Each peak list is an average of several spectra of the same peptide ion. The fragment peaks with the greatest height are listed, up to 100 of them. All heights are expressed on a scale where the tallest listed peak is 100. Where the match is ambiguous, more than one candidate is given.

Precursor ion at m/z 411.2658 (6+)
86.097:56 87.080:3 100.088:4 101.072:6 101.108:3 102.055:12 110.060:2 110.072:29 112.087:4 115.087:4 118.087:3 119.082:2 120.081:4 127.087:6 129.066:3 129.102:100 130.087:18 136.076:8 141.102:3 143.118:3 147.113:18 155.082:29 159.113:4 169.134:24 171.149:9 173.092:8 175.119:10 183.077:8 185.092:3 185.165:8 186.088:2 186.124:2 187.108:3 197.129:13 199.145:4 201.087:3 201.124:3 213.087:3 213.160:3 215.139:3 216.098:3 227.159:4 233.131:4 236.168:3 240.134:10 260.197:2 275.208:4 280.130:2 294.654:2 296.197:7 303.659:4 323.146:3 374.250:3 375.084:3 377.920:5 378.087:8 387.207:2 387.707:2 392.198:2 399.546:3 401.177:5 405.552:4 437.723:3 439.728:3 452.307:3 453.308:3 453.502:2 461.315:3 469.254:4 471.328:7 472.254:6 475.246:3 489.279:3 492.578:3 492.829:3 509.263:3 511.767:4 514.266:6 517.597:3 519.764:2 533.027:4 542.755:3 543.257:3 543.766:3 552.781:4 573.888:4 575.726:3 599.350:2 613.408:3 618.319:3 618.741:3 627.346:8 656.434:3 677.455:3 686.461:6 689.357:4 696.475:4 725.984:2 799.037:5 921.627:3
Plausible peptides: {"EAPVVIEKPKPKPKPKPKPVKK": "99%"}
Modified residues: none | Molecular formula: C117H204N30O27 | Backbone bonds with an ion: 12 of 21 | Protein: Protein TonB (tonB, P02929) | Order not fixed by the main ion series: E1-A2, P3-V5, P9-K10, P11-K12, P13-K14, P15-K16, P17-K18, P19-V20
Fragment annotation: [(147.113, "y1"), (275.208, "y2"), (471.328, "y4"), (236.168, "y4(2+)"), (696.475, "y6"), (921.627, "y8"), (461.315, "y8(2+)"), (573.888, "y10(2+)"), (686.461, "y12(2+)"), (799.037, "y14(2+)"), (533.027, "y14(3+)"), (575.726, "y15(3+)"), (618.741, "y16(3+)"), (656.434, "y17(3+)"), (377.920, "y20(6+)"), (201.087, "b2"), (129.102, "y1-H2O"), (130.087, "y1-NH3"), (183.077, "b2-H2O"), (280.130, "b3-H2O"), (102.055, "a1"), (173.092, "a2"), (296.197, "internal PVV"), (86.097, "imm. L/I"), (101.108, "imm. K"), (378.087, "y20(6+) isotope")]

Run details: The sample comes from Escherichia coli. Fragmentation = HCD.